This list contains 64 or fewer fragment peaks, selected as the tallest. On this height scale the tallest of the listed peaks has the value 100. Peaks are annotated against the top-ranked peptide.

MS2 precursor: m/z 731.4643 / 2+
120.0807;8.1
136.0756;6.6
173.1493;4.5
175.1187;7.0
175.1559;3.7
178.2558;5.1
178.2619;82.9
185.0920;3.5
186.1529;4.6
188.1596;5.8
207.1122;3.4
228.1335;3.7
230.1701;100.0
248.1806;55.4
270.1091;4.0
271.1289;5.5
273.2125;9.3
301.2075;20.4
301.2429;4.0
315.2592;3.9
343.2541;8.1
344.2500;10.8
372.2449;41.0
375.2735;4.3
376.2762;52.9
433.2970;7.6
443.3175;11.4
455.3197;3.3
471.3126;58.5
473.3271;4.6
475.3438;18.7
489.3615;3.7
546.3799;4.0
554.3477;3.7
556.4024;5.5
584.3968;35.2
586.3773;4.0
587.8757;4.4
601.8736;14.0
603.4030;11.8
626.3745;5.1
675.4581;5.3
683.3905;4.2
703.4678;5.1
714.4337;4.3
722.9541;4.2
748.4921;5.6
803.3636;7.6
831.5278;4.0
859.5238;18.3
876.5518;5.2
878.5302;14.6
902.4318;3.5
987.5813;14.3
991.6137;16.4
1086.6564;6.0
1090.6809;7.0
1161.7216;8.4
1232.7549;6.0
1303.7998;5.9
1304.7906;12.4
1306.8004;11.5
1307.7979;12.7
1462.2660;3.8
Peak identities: 376.2762 -> y1 +K(tmt), 475.3438 -> y2 +V, 603.4030 -> y3 +Q, 878.5302 -> y5 +FQ, 991.6137 -> y6 +L, 1090.6809 -> y7 +V, 1161.7216 -> y8 +A, 301.2075 -> b1 +(tmt)-A, 372.2449 -> b2 +A, 471.3126 -> b3 +V, 584.3968 -> b4 +L, 859.5238 -> b6 +FQ, 987.5813 -> b7 +Q, 1086.6564 -> b8 +V, 586.3773 -> y3-NH3, 714.4337 -> y4-NH3, 273.2125 -> a1, 344.2500 -> a2, 443.3175 -> a3, 556.4024 -> a4, 831.5278 -> a6, 722.9541 -> prec-NH3^2+, 228.1335 -> int(QV), 120.0807 -> imm F, 230.1701 -> whole tag
Suggested sequence: (tmt)-AAVLFQQVK(tmt) - very high
Modifications: a TMT 6/10/11-plex tag on the N-terminus and a TMT 6/10/11-plex tag on K9; Calculated mass: 1460.9121 Da; Precursor mass error: +1.3 ppm; Backbone bonds with an ion: 7 of 8; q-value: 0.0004; Measured neutral mass: 1460.914 Da; Residues whose order the peaks leave open: F5-Q6

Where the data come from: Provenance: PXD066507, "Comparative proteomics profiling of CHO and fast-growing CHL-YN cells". The material is from Cricetulus griseus. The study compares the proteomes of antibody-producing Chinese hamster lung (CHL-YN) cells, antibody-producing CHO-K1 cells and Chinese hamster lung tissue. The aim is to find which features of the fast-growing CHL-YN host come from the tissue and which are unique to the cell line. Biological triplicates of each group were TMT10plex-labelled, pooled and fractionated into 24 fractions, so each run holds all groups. Sample details: tmt channels: CHO-K1-IgG cells, CHL-YN-IgG cells, lung tissue (triplicates); fraction: 23. Proteins were proteolysed with trypsin. The fragmentation method was HCD, and the measurements were made on Orbitrap Fusion Lumos.